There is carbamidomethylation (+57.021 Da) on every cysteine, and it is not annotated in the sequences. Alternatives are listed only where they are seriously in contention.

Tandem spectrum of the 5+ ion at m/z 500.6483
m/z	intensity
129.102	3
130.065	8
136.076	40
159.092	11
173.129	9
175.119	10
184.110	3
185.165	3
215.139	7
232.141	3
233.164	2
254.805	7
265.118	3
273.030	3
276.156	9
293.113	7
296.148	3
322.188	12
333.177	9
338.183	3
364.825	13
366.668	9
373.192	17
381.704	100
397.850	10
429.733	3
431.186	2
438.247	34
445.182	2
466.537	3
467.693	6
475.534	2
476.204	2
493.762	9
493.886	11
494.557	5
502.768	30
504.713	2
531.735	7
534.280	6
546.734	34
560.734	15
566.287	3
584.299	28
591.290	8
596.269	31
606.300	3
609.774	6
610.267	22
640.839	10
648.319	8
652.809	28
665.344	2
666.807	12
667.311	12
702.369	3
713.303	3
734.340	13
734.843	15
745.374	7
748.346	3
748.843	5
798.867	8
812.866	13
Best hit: SLHVLEGCWVLYELPNYRGR with a potassium ion in place of a proton (+37.956 Da) (unlocalised) - high, 90%
Protein: Gamma-crystallin C (CRYGC, P07315) | Position in protein: 123-142 | Measured neutral mass: 2498.205 Da
Peak identities:
136.076 → imm Y
159.092 → imm W
173.129 → a2
175.119 → y1
232.141 → y2
254.805 → y6³⁺
265.118 → internal YE-CO
276.156 → y4²⁺
293.113 → internal YE
333.177 → y5²⁺
338.183 → b3
373.192 → y6-NH3²⁺
381.704 → y6²⁺
429.733 → y7-NH3²⁺
438.247 → y7²⁺
467.693 → b8²⁺
493.762 → y8-H2O²⁺
502.768 → y8²⁺
534.280 → y4-NH3
560.734 → b9²⁺
584.299 → y9²⁺
610.267 → b10²⁺
640.839 → y10²⁺
648.319 → y5-NH3
665.344 → y5
666.807 → b11²⁺
667.311 → b11²⁺ isotope
745.374 → y6-NH3
748.346 → b12²⁺
748.843 → b12²⁺ isotope
812.866 → b13²⁺

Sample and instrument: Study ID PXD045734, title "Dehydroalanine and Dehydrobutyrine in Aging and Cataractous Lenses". Material from Homo sapiens was analysed. Sample conditions: material: lens fiber cells; extract: urea-soluble fraction; lens region: inner nucleus. Proteins were cut into peptides with trypsin. The peptide ions were fragmented by HCD; the mass spectrometer was Q Exactive.